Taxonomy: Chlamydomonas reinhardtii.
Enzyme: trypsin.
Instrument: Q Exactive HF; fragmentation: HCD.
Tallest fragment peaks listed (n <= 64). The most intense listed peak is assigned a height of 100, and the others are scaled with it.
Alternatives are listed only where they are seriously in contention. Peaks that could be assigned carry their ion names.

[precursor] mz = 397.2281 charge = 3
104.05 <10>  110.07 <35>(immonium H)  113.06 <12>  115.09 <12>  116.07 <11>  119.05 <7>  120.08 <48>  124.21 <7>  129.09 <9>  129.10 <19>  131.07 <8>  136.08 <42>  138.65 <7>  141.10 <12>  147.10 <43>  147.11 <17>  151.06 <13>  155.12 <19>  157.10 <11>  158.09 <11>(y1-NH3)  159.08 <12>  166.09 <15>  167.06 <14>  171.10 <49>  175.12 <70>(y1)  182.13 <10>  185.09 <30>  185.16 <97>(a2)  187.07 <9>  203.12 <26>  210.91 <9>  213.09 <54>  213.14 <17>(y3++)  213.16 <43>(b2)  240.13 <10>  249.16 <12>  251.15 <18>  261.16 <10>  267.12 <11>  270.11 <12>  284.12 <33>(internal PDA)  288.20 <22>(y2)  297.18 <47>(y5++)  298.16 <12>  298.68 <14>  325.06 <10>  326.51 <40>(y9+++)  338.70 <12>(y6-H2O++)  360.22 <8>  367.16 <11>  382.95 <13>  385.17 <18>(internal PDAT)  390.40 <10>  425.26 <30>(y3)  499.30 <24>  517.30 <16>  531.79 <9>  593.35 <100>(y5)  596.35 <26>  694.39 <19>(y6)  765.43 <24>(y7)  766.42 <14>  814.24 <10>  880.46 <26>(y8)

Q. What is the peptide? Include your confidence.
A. LVPDATPAHIR - 0.99